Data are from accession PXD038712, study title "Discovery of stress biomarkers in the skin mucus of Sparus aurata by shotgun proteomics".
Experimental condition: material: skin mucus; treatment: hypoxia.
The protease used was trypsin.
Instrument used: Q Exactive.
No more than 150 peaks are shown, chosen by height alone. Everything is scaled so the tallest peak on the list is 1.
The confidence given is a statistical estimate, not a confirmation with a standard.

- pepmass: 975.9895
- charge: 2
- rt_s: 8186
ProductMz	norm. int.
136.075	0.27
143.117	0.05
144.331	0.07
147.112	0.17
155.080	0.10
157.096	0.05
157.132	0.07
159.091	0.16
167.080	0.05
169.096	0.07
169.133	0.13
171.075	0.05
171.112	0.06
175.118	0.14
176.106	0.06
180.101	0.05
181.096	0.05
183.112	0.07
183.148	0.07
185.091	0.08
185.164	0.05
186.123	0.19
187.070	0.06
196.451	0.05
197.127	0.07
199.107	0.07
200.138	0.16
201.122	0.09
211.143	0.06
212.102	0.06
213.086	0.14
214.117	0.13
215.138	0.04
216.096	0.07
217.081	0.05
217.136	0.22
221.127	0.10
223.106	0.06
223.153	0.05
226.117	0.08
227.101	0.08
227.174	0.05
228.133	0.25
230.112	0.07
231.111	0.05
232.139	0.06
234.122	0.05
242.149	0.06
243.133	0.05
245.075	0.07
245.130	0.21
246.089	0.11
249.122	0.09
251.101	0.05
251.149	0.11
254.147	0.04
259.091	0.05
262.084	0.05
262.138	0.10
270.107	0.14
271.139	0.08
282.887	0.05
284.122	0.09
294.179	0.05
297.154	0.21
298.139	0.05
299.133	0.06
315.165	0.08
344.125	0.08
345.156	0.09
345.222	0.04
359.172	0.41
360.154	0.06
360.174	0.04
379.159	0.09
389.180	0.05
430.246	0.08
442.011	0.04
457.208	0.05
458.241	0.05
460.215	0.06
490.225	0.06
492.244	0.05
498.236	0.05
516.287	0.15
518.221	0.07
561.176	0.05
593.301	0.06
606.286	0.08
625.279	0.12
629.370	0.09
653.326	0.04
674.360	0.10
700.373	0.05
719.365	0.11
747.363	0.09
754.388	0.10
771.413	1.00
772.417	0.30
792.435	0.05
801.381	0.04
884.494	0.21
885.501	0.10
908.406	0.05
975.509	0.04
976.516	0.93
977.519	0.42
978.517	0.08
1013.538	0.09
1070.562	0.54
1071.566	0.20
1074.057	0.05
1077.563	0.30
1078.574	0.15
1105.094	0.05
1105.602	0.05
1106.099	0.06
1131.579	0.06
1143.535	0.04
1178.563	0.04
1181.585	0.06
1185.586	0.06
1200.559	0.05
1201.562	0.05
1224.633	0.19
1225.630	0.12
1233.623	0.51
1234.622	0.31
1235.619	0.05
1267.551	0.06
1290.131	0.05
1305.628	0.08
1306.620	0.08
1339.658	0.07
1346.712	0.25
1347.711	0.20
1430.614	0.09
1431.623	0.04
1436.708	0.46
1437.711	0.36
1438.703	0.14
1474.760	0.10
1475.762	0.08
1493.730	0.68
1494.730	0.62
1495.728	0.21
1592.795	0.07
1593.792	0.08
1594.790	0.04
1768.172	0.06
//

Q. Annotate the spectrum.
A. 175.118 (y1 +R), 232.139 (y2 +G), 345.222 (y3 +L), 516.287 (y5 +GN), 629.370 (y6 +L), 792.435 (y7 +Y), 1077.563 (y10 +TPS), 1224.633 (y11 +F), 1339.658 (y12 +D), 1436.708 (y13 +P), 1493.730 (y14 +G), 747.363 (y14 2+), 1592.795 (y15 +V), 245.130 (b2 +LM), 359.172 (b3 +N), 458.241 (b4 +V), 498.236 (b5-NH3), 217.136 (a2), 430.246 (a4), 254.147 (internal-VGP), 270.107 (internal-GPD), 271.139 (internal-NVG), 345.156 (internal-MNV), 360.154 (internal-PDF), 136.075 (immonium Y), 360.174 (b3 iso1), 1078.574 (y10 iso1), 1225.630 (y11 iso1), 1437.711 (y13 iso1), 1438.703 (y13 iso2), 1494.730 (y14 iso1), 1495.728 (y14 iso2), 1593.792 (y15 iso1), 1594.790 (y15 iso2)

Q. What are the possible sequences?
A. LMNVGPDFTPSYLGNLGR [0.99]